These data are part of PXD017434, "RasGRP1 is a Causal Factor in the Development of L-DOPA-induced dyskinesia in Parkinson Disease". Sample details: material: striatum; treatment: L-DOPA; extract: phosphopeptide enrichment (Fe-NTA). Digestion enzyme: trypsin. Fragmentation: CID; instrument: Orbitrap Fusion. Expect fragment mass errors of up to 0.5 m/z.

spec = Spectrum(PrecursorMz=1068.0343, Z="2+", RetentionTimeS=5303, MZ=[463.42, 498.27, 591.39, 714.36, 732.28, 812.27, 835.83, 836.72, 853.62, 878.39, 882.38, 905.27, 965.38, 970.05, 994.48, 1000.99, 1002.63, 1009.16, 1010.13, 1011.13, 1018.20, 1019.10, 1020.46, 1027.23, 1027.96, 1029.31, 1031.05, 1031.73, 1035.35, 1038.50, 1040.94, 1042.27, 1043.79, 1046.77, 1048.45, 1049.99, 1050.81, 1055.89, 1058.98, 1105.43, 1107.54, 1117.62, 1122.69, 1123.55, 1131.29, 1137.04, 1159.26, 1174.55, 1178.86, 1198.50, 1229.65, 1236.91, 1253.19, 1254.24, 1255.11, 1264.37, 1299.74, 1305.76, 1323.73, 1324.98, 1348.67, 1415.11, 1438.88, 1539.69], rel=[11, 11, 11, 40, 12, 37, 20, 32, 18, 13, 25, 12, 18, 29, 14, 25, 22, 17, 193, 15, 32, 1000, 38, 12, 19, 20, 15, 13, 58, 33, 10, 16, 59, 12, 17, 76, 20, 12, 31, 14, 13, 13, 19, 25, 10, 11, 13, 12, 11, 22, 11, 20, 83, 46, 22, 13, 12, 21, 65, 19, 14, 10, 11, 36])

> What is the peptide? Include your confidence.
[+229.1629]-AQS[+79.9663]TDSLGTSSSLQSK[+229.1629]
How sure: very likely
Close rivals: [+229.1629]-AQST[+79.9663]DSLGTSSSLQSK[+229.1629] (long shot)

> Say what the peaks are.
498.27 is b3-H3PO4+ | 714.36 is b5-H3PO4+ | 812.27 is b5+ | 882.38 is b6-NH3+ | 1019.10 is precursor-H3PO4++ | 1058.98 is precursor-H2O++ | 1123.55 is y9+ | 1305.76 is y11-H2O+ | 1323.73 is y11+ | 1539.69 is y13+

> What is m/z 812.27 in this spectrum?
The ion b5+ gives the peak at m/z 812.27; it corresponds to the first 5 residues (AQSTD), charge 1+.

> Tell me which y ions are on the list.
y9, y11 and y13.

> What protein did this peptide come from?
Rab GTPase-binding effector protein 1 (Rabep1, O35551), residues 405 to 420.